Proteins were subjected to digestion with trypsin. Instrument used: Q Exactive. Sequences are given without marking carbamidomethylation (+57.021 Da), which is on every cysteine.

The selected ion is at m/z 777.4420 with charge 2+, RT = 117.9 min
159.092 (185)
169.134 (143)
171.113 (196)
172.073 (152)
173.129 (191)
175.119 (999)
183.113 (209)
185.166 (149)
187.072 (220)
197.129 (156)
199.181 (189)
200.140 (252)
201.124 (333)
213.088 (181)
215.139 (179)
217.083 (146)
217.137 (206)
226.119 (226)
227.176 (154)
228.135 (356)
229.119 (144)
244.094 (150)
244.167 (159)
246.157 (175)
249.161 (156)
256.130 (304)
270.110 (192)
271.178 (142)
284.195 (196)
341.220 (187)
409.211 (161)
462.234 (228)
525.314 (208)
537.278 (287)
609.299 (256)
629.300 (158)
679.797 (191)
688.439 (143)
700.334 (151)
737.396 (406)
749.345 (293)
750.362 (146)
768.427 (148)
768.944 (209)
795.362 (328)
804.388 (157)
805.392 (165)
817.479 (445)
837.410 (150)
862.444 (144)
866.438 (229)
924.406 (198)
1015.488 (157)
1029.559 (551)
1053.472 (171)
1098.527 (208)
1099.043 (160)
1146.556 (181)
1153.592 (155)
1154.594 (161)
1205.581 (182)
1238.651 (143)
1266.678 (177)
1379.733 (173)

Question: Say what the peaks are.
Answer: y1 at 175.119 | y6 at 688.439 | y7 at 817.479 | y9 at 1029.559 | b2 at 256.130 | b4 at 525.314 | b6 at 737.396 | b7 at 866.438 | b10 at 1153.592 | b11 at 1266.678 | y2-NH3 at 271.178 | a2 at 228.135 | a3 at 341.220 | parent-H2O²⁺ at 768.427 | b10 iso1 at 1154.594

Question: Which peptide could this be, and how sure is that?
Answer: [Acetyl]-VNIRPDEISSIIR 99%

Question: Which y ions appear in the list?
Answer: y1, y6, y7 and y9.

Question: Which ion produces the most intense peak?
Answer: The signal at m/z 175.119 corresponds to y1, namely the last residue (R), charge 1+.

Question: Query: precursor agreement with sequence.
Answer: Expected m/z 777.4359; deviation +7.8 ppm.